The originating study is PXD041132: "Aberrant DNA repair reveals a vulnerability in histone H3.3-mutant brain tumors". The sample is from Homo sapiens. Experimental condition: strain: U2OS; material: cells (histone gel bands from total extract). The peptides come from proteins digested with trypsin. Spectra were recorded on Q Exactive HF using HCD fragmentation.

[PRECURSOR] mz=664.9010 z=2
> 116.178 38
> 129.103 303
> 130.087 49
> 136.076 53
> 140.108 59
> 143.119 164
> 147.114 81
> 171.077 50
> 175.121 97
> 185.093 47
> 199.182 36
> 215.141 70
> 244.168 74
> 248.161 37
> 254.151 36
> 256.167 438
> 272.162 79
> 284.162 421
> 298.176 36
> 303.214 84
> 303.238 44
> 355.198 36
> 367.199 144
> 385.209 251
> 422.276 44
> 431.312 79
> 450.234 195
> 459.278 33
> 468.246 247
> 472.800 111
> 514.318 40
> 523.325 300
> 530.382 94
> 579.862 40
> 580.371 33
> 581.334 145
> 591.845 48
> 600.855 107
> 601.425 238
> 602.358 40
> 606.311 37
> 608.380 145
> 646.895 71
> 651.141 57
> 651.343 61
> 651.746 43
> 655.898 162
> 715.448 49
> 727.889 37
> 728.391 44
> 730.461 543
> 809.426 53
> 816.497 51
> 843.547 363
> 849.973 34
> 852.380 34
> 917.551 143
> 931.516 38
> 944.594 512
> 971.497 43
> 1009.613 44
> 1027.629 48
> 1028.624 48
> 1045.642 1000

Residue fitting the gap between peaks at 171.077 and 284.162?
That is a gap of 113.085, so it matches leucine or isoleucine (L/I) (residue mass 113.084).

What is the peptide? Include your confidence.
[+42.0106]-AGITTIEAVKRK, 0.99

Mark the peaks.
129.10  y1-H2O
130.09  y1-NH3
147.11  y1
171.08  b2
215.14  int IT
254.15  int GIT-H2O
256.17  a3
272.16  int GIT
284.16  b3
303.21  y2
367.20  b4-H2O
385.21  b4
422.28  y7²⁺
431.31  y3
468.25  b5-H2O
472.80  y8²⁺
514.32  y9-H2O²⁺
523.33  y9²⁺
530.38  y4
579.86  y10²⁺
581.33  b6-H2O
591.85  b11²⁺
608.38  y11²⁺
655.90  prec-H2O²⁺
728.39  b7
730.46  y6
843.55  y7
944.59  y8
1027.63  y9-H2O
1028.62  y9-NH3
1045.64  y9